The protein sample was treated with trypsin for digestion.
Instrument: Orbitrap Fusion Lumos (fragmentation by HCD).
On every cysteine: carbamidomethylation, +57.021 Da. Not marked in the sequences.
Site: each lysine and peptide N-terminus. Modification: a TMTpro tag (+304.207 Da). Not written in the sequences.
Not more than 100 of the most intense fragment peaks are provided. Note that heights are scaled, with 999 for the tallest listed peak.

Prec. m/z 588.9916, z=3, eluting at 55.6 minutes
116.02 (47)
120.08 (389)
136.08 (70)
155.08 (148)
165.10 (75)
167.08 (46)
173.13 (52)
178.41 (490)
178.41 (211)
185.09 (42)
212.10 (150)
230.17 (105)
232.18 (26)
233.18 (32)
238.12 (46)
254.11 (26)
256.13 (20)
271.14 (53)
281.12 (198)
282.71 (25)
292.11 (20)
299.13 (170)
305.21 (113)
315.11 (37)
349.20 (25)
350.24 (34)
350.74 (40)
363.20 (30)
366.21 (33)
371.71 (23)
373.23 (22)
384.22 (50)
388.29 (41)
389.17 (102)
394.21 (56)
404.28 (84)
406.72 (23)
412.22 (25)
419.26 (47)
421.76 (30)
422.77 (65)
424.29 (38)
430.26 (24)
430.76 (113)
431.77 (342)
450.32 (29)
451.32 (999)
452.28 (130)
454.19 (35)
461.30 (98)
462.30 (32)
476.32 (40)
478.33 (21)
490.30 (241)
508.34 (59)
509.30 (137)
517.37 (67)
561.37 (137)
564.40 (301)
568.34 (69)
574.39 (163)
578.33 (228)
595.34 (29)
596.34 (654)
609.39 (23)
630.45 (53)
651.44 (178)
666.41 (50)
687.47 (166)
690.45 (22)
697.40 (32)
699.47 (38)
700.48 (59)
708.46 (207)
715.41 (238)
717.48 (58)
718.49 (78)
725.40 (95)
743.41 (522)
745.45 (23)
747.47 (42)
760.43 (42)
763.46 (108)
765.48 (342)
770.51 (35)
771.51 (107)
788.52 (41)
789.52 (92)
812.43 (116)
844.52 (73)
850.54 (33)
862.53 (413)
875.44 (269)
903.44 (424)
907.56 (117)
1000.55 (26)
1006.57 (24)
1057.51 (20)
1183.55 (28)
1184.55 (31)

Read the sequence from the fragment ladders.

Charge 3+ and m/z 588.9916 put the neutral mass of the precursor at 1763.953 Da.

With water plus a proton (19.018) as the starting point, the y ladder from the C-terminus reads:
y1 451.32: +432.30 = K(+304.21)
y2 564.40: +113.08 = L/I
y3 651.44: +87.04 = S
y4 708.46: +57.02 = G
y5 765.48: +57.02 = G
y6 862.53: +97.05 = P
Remaining mass between the last y ion and MH+: 902.43 = a gap (residues unknown)

The b-ion series, read from the N-terminus, with a start of 1.007 (one proton):
b1 452.28: +451.27 = F with the terminal +304.21
b2 509.30: +57.02 = G
b3 596.34: +87.04 = S
b4 743.41: +147.07 = F
b5 903.44: +160.03 = C(+57.02)
b7 1057.51: +154.07 = a gap that fits G + P (order open)

With a calculated mass of 1763.953 Da, FGSFCPGGSIK is the matched peptide. The mass differences alone cannot distinguish L from I.

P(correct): 0.99
Annotated peaks: 451.32: y1 | 564.40: y2 | 282.71: y2^2 | 651.44: y3 | 708.46: y4 | 765.48: y5 | 862.53: y6 | 431.77: y6^2 | 452.28: b1 | 509.30: b2 | 596.34: b3 | 743.41: b4 | 903.44: b5 | 1057.51: b7 | 690.45: y4-H2O | 747.47: y5-H2O | 844.52: y6-H2O | 422.77: y6-H2O^2 | 578.33: b3-H2O | 725.40: b4-H2O | 1183.55: b9-H2O | 424.29: a1 | 568.34: a3 | 715.41: a4 | 875.44: a5 | 155.08: int. PG | 212.10: int. PGG | 299.13: int. PGGS | 315.11: int. CPG | 412.22: int. PGGSI | 120.08: imm(F) | 305.21: cleaved tag | 1184.55: b9-H2O iso1